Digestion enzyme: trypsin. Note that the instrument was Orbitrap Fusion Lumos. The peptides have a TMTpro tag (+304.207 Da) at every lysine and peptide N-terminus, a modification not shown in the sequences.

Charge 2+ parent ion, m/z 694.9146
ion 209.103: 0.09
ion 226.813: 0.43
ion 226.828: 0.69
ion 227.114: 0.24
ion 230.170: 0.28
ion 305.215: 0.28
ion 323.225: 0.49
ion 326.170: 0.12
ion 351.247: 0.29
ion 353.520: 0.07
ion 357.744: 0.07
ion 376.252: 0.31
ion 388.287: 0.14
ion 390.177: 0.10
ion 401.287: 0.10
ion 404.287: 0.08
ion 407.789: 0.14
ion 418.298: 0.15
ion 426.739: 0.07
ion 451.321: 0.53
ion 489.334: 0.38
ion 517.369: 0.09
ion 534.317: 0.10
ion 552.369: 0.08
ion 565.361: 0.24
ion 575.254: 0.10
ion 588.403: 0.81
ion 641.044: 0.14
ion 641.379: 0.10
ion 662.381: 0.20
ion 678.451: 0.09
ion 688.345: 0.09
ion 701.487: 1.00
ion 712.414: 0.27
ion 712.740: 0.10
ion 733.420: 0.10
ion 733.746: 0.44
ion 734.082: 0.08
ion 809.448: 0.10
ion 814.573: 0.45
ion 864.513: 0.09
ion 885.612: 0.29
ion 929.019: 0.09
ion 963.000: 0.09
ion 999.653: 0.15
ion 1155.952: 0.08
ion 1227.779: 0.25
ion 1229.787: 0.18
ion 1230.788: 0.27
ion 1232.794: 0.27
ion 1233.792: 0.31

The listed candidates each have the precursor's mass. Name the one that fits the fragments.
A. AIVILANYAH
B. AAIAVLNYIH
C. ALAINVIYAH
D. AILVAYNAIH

Answer: A
Matched b and y ions by option: 11 for A, 1 for B, 5 for C and 4 for D.

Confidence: firm, 99%
Fragment matches: {"y2": 227.114, "y3": 390.177, "y5": 575.254, "y6": 688.345, "b1": 376.252, "b2": 489.334, "b3": 588.403, "b4": 701.487, "b5": 814.573, "b6": 885.612, "b7": 999.653, "y2-H2O": 209.103, "whole tag": 305.215}